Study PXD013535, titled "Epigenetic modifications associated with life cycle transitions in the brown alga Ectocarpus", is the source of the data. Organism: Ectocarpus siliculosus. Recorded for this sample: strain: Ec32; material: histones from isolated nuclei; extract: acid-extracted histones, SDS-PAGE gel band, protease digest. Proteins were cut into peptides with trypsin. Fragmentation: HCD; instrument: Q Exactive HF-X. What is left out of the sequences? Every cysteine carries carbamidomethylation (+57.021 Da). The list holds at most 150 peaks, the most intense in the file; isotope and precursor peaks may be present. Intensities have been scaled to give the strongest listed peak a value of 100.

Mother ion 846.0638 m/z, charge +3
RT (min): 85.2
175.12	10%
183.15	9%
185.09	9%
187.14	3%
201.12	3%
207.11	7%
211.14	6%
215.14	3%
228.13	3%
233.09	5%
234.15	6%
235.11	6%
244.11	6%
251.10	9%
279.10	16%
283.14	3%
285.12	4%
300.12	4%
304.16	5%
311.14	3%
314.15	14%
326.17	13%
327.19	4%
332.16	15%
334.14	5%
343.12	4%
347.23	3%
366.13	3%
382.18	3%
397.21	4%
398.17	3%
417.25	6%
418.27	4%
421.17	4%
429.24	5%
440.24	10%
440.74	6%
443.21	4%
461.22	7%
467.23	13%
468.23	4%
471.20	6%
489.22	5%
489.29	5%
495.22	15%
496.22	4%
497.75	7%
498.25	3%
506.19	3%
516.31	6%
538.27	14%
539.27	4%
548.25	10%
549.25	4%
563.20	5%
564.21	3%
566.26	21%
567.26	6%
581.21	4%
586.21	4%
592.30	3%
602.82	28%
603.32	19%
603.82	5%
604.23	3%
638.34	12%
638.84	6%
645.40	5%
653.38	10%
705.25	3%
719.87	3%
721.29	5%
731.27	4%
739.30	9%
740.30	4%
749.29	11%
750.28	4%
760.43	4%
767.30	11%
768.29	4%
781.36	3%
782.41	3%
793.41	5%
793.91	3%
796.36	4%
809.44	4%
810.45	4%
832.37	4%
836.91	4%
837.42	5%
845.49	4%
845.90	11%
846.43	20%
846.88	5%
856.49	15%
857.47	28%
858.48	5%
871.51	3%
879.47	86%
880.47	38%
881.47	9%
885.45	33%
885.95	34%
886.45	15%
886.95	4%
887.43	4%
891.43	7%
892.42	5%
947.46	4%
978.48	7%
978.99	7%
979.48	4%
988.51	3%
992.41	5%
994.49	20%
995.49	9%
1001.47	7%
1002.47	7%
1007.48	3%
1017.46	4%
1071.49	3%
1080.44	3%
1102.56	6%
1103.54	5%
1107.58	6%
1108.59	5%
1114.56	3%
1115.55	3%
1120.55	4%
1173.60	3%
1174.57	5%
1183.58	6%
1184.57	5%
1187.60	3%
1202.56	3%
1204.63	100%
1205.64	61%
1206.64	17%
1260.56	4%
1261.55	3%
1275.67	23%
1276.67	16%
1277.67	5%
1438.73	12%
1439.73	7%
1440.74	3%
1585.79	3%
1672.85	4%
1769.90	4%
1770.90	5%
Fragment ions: y1 at 175.12 | y2 at 304.16 | y3 at 417.25 | y4 at 516.31 | y5 at 653.38 | y5++ at 327.19 | y6 at 782.41 | y7 at 879.47 | y7++ at 440.24 | y8 at 994.49 | y8++ at 497.75 | y9 at 1107.58 | y10 at 1204.63 | y10++ at 602.82 | y11 at 1275.67 | y11++ at 638.34 | y12 at 1438.73 | y12++ at 719.87 | y13 at 1585.79 | y13++ at 793.41 | y14 at 1672.85 | y15 at 1769.90 | y15++ at 885.45 | y16++ at 978.48 | b2 at 279.10 | b3 at 366.13 | b7 at 767.30 | y10-NH3 at 1187.60 | y20-H2O++ at 1120.55 | b5-H2O at 506.19 | b6-H2O at 563.20 | b7-H2O at 749.29 | b10-H2O at 1080.44 | a2 at 251.10 | a7 at 739.30 | PI-CO internal at 183.15 | PS internal at 185.09 | SF-CO internal at 207.11 | PI internal at 211.14 | SF internal at 235.11 | GW internal at 244.11 | FY-CO internal at 283.14 | FY internal at 311.14 | PSF-H2O internal at 314.15 | PID internal at 326.17 | PSF internal at 332.16 | FYA internal at 382.18 | APID internal at 397.21 | SFY internal at 398.17 | PSFY internal at 495.22 | PSFYA internal at 566.26 | y7++ iso1 at 440.74 | PSFY internal iso1 at 496.22 | y8++ iso1 at 498.25 | b6-H2O iso1 at 564.21 | PSFYA internal iso1 at 567.26 | y10++ iso1 at 603.32 | y10++ iso2 at 603.82 | y11++ iso1 at 638.84 | b7-H2O iso1 at 750.28 | b7 iso1 at 768.29 | y13++ iso1 at 793.91 | y7 iso1 at 880.47 | y7 iso2 at 881.47 | y15++ iso1 at 885.95 | y15++ iso2 at 886.45 | y15++ iso3 at 886.95 | y16++ iso1 at 978.99 | y8 iso1 at 995.49 | y9 iso1 at 1108.59 | y10 iso1 at 1205.64 | y10 iso2 at 1206.64 | y11 iso1 at 1276.67 | y11 iso2 at 1277.67 | y12 iso1 at 1439.73 | y12 iso2 at 1440.74 | y15 iso1 at 1770.90
Peptide: YDSGTGWPSFYAPIDPEHVIER, probability 99%
Monoisotopic mass: 2535.1707 Da
Precursor error: -0.4 ppm
Matched intensity: 70%
Backbone bonds with an ion: 18 of 21
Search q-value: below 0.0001
Protein: Peptide-methionine (R)-S-oxide reductase (Esi_0075_0020, D7G6H6)
Protein's organism: Ectocarpus siliculosus
Measured neutral mass: 2535.170 Da